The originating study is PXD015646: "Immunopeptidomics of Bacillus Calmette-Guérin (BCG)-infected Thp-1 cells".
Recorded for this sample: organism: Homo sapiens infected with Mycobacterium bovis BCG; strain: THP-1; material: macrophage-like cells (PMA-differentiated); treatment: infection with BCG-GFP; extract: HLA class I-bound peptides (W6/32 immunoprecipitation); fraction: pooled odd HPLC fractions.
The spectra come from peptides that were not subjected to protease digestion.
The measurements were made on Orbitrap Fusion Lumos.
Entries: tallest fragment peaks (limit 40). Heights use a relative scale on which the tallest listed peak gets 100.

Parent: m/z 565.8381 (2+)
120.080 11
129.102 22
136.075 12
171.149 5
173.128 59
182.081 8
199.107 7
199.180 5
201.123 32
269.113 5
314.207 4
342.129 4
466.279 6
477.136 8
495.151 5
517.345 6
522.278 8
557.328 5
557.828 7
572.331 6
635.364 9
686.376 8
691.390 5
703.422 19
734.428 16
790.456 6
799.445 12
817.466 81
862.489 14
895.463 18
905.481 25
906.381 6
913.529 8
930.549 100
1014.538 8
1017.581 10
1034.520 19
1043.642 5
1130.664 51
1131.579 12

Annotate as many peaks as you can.
* 173.128 = a2
* 201.123 = b2
* 314.207 = b3
* 517.345 = y4
* 557.328 = prec-NH3++
* 572.331 = int(WRTK)
* 703.422 = y5
* 817.466 = y6
* 913.529 = y7-NH3
* 930.549 = y7
* 1043.642 = y8
* 1130.664 = prec

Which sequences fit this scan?
SLLNWRTKL (almost certain, 99%)
Another precursor seems to contribute: DLRHLVQSY [z=2] - y1 182.081, y2 269.113, b4 522.278, b5 635.364, b6 734.428, b7 862.489